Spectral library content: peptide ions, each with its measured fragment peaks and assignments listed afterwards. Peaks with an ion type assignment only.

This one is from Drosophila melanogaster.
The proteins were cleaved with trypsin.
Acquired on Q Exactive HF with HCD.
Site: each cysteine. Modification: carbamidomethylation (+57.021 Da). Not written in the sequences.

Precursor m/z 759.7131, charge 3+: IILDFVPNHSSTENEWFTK
159.0918 10 imm(W)
199.1806 100 a2
201.1237 4 int(LD-CO)
212.1032 4 int(PN)
227.1756 37 b2
229.1180 12 int(LD)
230.1508 4 y2-H2O
235.1062 7 int(DF-CO)
244.0937 6 int(EN)
248.1607 17 y2
263.1026 7 int(DF)
342.2025 5 int(ILD)
349.1629 7 int(PNH)
362.1724 4 int(DFV)
376.1870 30 int(LDF)
395.2295 14 y3
436.1950 5 int(PNHS)
475.2554 5 int(LDFV)
581.3094 11 y4
674.3046 4 y11-H2O 2+
683.3126 10 y11 2+
740.3277 5 y12 2+
779.8524 8 y13-H2O 2+
780.3473 19 y13-NH3 2+
788.8562 45 y13 2+
824.4026 6 y6
838.3820 8 y14 2+
911.9224 3 y15 2+
953.4335 4 y7
969.4412 6 y16 2+
1025.9736 10 y17 2+
1054.4866 4 y8
1141.5143 13 y9
1228.5663 26 y10
1365.6095 9 y11
1558.6815 4 y13-H2O
1559.6804 9 y13-NH3
1576.7095 34 y13
Probability: 99%